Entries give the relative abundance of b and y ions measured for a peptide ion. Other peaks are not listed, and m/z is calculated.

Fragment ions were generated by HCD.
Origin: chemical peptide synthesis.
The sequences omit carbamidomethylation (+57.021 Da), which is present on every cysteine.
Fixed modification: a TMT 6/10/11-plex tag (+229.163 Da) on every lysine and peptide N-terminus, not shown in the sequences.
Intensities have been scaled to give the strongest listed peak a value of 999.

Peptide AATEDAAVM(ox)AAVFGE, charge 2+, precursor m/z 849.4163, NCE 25
1) 148.060 : 136 <y1>
2) 205.082 : 182 <y2>
3) 352.150 : 681 <y3>
4) 451.219 : 182 <y4>
5) 522.256 : 45 <y5>
6) 593.293 : 45 <y6>
7) 602.335 : 45 <b4>
8) 717.362 : 91 <b5>
9) 788.399 : 227 <b6>
10) 859.436 : 636 <b7>
11) 958.504 : 999 <b8>
12) 1105.540 : 227 <b9>
13) 1176.577 : 136 <b10>
14) 1247.614 : 318 <b11>
15) 1346.682 : 272 <b12>

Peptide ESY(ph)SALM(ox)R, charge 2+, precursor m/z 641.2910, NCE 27
1) 175.119 : 999 <y1>
2) 322.154 : 320 <y2>
3) 359.213 : 629 <b1>
4) 435.238 : 160 <y3>
5) 446.245 : 60 <b2>
6) 593.308 : 70 <y5>
7) 776.307 : 90 <b4>
8) 847.344 : 350 <b5>
9) 923.369 : 230 <y7>
10) 960.428 : 549 <b6>
11) 1107.463 : 250 <b7>

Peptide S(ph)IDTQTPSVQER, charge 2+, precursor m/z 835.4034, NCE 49
1) 175.119 : 999 <y1>
2) 304.162 : 140 <y2>
3) 432.220 : 150 <y3>
4) 531.289 : 90 <y4>
5) 625.280 : 90 <b3>
6) 715.373 : 220 <y6>
7) 816.421 : 30 <y7>
8) 944.480 : 30 <y8>
9) 1045.527 : 110 <y9>